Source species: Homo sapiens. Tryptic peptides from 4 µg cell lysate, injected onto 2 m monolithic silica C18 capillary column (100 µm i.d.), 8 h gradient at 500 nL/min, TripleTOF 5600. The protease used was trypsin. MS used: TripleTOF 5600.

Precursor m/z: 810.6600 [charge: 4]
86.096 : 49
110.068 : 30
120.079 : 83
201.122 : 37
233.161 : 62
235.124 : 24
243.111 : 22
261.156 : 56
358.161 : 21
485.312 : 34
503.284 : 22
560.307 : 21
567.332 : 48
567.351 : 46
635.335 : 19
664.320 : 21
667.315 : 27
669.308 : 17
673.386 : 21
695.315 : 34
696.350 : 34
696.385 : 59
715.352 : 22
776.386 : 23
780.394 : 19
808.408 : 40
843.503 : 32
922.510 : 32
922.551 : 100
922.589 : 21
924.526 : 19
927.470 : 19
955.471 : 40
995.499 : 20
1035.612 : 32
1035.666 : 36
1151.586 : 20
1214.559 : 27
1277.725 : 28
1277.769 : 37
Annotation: 567.332 is y5, 696.385 is y6 +E, 922.551 is y8 +LL, 1035.612 is y9 +I, 1277.725 is y11 +NQ, 261.156 is b2 +FL, 955.471 is b9, 233.161 is a2, 201.122 is int LS, 86.096 is L/I immonium, 110.068 is H immonium, 120.079 is F immonium
Candidate peptides: {"FLSDANGLHLFQMGTDSQNQILLEHAALR": 0.90}
PTMs: none
Chemical formula: C142H223N41O44S
Calculated mass: 3238.6193 Da
Mass error: -2.6 ppm
Matched intensity: 46%
Backbone bonds with an ion: 7 of 28
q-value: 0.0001
Protein's organism: Homo sapiens
Neutral mass: 3238.611 Da